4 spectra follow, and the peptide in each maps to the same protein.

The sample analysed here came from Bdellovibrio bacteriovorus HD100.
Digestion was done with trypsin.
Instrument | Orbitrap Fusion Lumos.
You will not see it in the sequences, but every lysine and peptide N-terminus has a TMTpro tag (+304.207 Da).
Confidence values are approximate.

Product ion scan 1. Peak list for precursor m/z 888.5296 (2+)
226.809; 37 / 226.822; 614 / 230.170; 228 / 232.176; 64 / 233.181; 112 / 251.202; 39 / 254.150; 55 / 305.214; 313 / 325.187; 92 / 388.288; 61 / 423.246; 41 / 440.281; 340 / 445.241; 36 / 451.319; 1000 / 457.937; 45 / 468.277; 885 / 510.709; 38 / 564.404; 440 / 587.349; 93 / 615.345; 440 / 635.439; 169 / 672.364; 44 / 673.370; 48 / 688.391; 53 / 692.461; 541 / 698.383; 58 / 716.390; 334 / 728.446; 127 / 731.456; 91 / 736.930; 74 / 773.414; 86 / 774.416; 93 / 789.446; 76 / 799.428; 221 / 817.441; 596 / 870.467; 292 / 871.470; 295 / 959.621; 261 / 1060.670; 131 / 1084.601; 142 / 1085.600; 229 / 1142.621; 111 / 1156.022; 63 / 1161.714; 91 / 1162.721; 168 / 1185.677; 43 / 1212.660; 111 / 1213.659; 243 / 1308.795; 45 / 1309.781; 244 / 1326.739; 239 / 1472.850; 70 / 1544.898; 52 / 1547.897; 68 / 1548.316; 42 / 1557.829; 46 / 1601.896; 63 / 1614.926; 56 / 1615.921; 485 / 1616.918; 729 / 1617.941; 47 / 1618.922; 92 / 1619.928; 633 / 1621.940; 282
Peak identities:
mz,ion
451.32,y(1)+
468.28,b(1)+
817.44,b(4)+
692.46,y(4)+
564.40,y(2)+
615.35,b(2)+
440.28,a(1)+
716.39,b(3)+
305.21,intact tag
871.47,b(5)-H2O+ isotope
870.47,b(5)-H2O+
959.62,y(7)+
799.43,b(4)-H2O+
635.44,y(3)+
1084.60,b(7)+
1060.67,y(8)+
1212.66,b(9)+
587.35,a(2)+
325.19,int APVG
1161.71,y(9)+
789.45,a(4)+
698.38,b(3)-H2O+
254.15,int PVG
688.39,a(3)+
First choice: YFTTAPVGAIK (prob. 99%)

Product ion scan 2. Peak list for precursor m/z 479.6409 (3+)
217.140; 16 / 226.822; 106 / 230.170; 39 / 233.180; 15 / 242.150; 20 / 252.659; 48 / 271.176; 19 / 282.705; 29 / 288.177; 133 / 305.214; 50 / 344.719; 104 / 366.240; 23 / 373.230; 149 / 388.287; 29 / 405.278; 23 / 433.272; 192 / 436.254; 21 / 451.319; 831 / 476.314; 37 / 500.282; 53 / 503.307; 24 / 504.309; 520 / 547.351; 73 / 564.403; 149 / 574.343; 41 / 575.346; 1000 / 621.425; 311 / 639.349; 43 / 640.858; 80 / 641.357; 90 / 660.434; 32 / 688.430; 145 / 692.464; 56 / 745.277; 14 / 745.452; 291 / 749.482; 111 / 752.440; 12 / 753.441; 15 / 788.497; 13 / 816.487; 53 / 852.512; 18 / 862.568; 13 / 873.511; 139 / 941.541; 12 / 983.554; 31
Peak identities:
mz,ion
575.35,b(3)+
451.32,y(1)+
504.31,b(2)+
621.43,y(3)+
745.45,b(5)+
433.27,b(1)+
564.40,y(2)+
688.43,b(4)+
873.51,b(7)+
749.48,y(5)+
547.35,a(3)+
692.46,y(4)+
816.49,b(6)+
305.21,intact tag
476.31,a(2)+
660.43,a(4)+
282.71,y(2)++
405.28,a(1)+
242.15,int ALG
788.50,a(6)+
862.57,y(6)+
First choice: QAALGAGLK (prob. 99%)

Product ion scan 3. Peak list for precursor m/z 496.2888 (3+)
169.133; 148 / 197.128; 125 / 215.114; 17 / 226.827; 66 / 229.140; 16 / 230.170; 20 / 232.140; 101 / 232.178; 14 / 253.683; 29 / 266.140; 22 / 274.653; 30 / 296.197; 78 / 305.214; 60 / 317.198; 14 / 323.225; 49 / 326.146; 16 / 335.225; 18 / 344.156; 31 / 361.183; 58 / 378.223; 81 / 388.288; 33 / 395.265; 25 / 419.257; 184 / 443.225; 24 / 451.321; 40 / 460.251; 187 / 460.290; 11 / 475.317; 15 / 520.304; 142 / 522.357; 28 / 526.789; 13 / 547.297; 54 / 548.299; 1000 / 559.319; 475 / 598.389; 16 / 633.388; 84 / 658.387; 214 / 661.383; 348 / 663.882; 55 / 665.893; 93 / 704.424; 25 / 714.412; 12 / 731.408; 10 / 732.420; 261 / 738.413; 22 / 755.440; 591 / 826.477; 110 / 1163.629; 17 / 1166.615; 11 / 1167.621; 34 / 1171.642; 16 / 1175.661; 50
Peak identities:
mz,ion
548.30,b(2)+
755.44,y(7)+
559.32,y(5)+
661.38,b(3)+
732.42,b(4)+
658.39,y(6)+
460.25,y(4)+
419.26,b(1)+
169.13,int PV-CO
520.30,a(2)+
197.13,int PV
826.48,y(8)+
232.14,y(2)+
633.39,a(3)+
378.22,y(7)++
296.20,int PVV
305.21,intact tag
361.18,y(3)+
344.16,y(3)-NH3+
395.27,int PVVV
704.42,a(4)+
443.23,y(4)-NH3+
738.41,y(7)-NH3+
215.11,y(2)-NH3+
714.41,b(4)-H2O+
First choice: NEIAPVVVEGR (prob. 99%)

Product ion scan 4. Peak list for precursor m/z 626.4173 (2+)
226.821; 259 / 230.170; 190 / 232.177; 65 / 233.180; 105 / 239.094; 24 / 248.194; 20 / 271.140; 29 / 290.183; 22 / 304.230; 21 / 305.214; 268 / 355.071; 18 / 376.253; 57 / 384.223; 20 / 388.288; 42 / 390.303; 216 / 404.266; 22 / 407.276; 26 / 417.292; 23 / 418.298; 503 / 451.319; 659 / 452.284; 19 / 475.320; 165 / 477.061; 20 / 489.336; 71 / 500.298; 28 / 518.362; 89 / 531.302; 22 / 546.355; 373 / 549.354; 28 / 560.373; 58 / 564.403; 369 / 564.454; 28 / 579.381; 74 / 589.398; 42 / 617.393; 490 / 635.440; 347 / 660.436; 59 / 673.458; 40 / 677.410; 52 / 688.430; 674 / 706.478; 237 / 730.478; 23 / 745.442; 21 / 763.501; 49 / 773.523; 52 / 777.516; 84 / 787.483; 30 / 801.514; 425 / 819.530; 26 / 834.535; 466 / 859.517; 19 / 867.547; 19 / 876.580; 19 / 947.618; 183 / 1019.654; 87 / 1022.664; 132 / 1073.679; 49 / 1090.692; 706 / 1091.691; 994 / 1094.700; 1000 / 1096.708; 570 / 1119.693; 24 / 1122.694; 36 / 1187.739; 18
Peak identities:
mz,ion
688.43,b(5)+
451.32,y(1)+
418.30,b(1)+
617.39,b(4)+
834.54,y(6)+
801.51,b(6)+
546.36,b(3)+
564.40,y(2)+
635.44,y(3)+
305.21,intact tag
706.48,y(4)+
390.30,a(1)+
475.32,b(2)+
518.36,a(3)+
777.52,y(5)+
660.44,a(5)+
773.52,a(6)+
589.40,a(4)+
271.14,int GAAA
First choice: LGAAAIK (prob. 98%)

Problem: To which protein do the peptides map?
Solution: Probable acetyl-CoA acetyltransferase (Bd2095, Q6MLB9).

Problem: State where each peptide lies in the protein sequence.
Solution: LGAAAIK (29-35), QAALGAGLK (68-76), NEIAPVVVEGR (197-207), YFTTAPVGAIK (286-296).

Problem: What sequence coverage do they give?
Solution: 38 of 391 residues, which is 10%.